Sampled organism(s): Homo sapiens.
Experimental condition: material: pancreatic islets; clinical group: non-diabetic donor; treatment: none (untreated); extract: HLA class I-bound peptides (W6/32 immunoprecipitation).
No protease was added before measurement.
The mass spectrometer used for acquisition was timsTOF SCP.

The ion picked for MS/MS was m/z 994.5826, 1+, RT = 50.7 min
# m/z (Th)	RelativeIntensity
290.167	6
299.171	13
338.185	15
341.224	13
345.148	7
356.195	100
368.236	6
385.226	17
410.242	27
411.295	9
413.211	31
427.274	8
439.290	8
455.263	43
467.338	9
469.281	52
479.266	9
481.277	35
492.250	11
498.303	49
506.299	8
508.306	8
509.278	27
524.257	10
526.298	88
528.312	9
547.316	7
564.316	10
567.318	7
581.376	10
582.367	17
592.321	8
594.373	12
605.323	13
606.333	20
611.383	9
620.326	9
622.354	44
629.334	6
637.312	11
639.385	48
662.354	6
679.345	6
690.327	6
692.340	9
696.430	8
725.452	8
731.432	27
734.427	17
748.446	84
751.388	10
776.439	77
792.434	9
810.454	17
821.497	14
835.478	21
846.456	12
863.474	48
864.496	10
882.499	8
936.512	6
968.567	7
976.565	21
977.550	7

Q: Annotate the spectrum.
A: 299.171: b3; 338.185: y3-H2O; 341.224: internal NLL; 356.195: y3; 385.226: a4; 413.211: b4; 455.263: internal LNNL; 469.281: y4; 498.303: a5; 509.278: b5-NH3; 526.298: b5; 582.367: y5; 611.383: a6; 622.354: b6-NH3; 639.385: b6; 748.446: a7; 776.439: b7; 792.434: y7-H2O; 810.454: y7; 835.478: a8; 846.456: b8-NH3; 863.474: b8; 976.565: precursor-H2O; 977.550: precursor-NH3

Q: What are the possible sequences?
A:
1) ALNNLLHSL (confident, 99%)

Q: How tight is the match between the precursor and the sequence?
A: The theoretical value, m/z 994.5680, yields a relative error of +14.7 ppm.

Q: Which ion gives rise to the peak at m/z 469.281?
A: The peak at m/z 469.281 is assigned to y4, which represents the last 4 residues (LHSL), charge 1+.

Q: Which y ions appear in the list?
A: y3, y4, y5 and y7.